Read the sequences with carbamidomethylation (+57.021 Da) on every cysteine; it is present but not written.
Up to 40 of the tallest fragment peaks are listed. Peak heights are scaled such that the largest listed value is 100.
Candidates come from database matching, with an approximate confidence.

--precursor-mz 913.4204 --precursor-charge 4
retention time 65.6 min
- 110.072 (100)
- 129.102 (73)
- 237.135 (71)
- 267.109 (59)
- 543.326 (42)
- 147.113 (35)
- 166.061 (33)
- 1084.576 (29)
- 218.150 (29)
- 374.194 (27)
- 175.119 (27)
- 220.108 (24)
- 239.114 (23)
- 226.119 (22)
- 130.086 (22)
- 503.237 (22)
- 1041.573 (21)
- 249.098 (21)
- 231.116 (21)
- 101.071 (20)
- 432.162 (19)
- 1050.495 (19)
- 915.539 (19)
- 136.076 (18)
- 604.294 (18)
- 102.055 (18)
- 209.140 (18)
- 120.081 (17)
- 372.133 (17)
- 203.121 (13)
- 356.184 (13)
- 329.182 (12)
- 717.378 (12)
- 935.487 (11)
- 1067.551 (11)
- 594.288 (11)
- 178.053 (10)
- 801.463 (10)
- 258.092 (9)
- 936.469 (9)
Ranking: {"VHHEPQLSDKVHNDAQSFDYDHDAFLGAEEAK as its M+1 isotope": "good"}
Modifications: none
Theoretical neutral mass: 3648.6506 Da
Matched intensity: 67%
Protein: Calumenin (CALU, O43852)
Organism: Homo sapiens
Observed mass: 3649.652 Da (M+1 peak)
Stretches of unproven order: V1-H2, P5-D21, H22-D23, A24-F25, G27-E30
Fragment assignments: Q immonium at 101.071, E immonium at 102.055, H immonium at 110.072, F immonium at 120.081, y1-H2O+ at 129.102, y1-NH3+ at 130.086, Y immonium at 136.076, y1+ at 147.113, a2+ at 209.140, y2+ at 218.150, int. PQ at 226.119, b2+ at 237.135, int. HE-CO at 239.114, int. HE-H2O at 249.098, int. HE at 267.109, y3-H2O+ at 329.182, b3-H2O+ at 356.184, b3+ at 374.194, b4+ at 503.237, y11++ at 594.288, y6+ at 604.294, y7+ at 717.378, y9+ at 935.487

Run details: The sample derives from Homo sapiens. Enzyme: trypsin. Fragmentation: HCD.